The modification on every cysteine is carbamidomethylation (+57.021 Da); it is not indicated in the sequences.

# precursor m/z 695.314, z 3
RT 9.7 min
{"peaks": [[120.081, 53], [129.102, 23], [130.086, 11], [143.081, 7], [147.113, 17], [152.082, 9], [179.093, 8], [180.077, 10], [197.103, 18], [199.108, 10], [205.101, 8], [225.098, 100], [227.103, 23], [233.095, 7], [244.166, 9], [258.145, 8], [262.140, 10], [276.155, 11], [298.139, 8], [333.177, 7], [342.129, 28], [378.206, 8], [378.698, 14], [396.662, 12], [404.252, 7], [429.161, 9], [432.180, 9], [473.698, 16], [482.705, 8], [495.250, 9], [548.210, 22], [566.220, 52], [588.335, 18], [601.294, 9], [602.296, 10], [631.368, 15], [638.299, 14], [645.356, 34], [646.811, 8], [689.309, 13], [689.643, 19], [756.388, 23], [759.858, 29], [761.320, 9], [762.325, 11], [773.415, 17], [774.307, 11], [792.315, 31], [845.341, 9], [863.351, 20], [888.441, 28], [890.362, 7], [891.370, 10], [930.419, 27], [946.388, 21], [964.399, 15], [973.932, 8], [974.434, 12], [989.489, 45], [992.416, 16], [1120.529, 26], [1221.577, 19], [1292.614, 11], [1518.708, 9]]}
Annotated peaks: {"y1 +K": 147.113, "y2 +E": 276.155, "y3 +K": 404.252, "y5 +PS": 588.335, "y6 +G": 645.356, "y7 +Q": 773.415, "y8 +D": 888.441, "y9 +T": 989.489, "y9(2+)": 495.250, "y10 +M": 1120.529, "y11 +T": 1221.577, "y12 +A": 1292.614, "y12(2+)": 646.811, "y14 +PE": 1518.708, "y14(2+)": 759.858, "y17(2+) +PED": 930.419, "y18(2+) +S": 973.932, "b2 +HS": 225.098, "b5 +PED": 566.220, "b7 +PE": 792.315, "b7(2+)": 396.662, "b8 +A": 863.351, "b8(2+)": 432.180, "b9 +T": 964.399, "b9(2+)": 482.705, "y1-18": 129.102, "y1-17": 130.086, "y2-18": 258.145, "y7-17": 756.388, "y7-18(2+)": 378.206, "y7-17(2+)": 378.698, "y12-17(2+)": 638.299, "b5-18": 548.210, "b7-18": 774.307, "b8-18": 845.341, "b9-18": 946.388, "b9-18(2+)": 473.698, "a2": 197.103, "prec-18(3+)": 689.309, "prec-17(3+)": 689.643, "internal PE-28": 199.108, "internal TM-28": 205.101, "internal PE": 227.103, "internal TM": 233.095, "internal PEA": 298.139, "internal PED": 342.129, "internal SPED": 429.161, "y18(2+) iso1": 974.434}
Likeliest peptide: HSPEDPEATMTDQGPSKEK, almost certain, 99%
Bonds covered: 14 of 18 | Protein match: NACHT, LRR and PYD domains-containing protein 5 (NLRP5, P59047) | Residues: 149-167 | Protein's organism: Homo sapiens | Observed mass: 2082.920 Da

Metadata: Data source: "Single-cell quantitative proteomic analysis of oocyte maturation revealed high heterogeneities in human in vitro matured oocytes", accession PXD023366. Species: Homo sapiens. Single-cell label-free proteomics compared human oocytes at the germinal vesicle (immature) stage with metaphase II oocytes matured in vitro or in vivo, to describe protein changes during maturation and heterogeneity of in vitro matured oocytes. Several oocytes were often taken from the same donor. The sample: material: oocyte (single cell); time: germinal vesicle stage; treatment: none (immature). Digestion protease: trypsin. The instrument was Q Exactive HF, and the fragmentation method was HCD.